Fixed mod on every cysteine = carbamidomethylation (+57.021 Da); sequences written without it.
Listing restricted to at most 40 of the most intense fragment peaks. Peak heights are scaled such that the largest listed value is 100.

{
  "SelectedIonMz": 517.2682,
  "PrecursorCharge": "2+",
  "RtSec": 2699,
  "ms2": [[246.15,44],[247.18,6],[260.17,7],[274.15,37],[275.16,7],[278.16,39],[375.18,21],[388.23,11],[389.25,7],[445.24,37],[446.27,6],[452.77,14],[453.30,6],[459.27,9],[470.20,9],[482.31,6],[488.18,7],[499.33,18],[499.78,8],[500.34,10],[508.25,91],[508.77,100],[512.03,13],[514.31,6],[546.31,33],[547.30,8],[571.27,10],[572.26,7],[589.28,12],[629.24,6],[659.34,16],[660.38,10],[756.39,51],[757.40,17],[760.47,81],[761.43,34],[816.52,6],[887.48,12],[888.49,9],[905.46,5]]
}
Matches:
  CLTLTGPSGK: 0.99
Modified residues: only the fixed ones | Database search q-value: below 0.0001
What each peak is: 246.15 -> a2+; 274.15 -> b2+; 375.18 -> b3+; 388.23 -> y4+; 445.24 -> y5+; 446.27 -> y5+ M+1; 470.20 -> b4-H2O+; 488.18 -> b4+; 508.25 -> p-H2O++; 546.31 -> y6+; 547.30 -> y6+ M+1; 571.27 -> b5-H2O+; 589.28 -> b5+; 659.34 -> y7+; 760.47 -> y8+; 761.43 -> y8+ M+1; 887.48 -> b9+

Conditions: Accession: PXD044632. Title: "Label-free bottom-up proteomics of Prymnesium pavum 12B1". Source species: Prymnesium parvum. Proteolysis: trypsin. Fragmentation by CID; spectra measured on Orbitrap Fusion. Fragment m/z values are accurate only to about 0.5.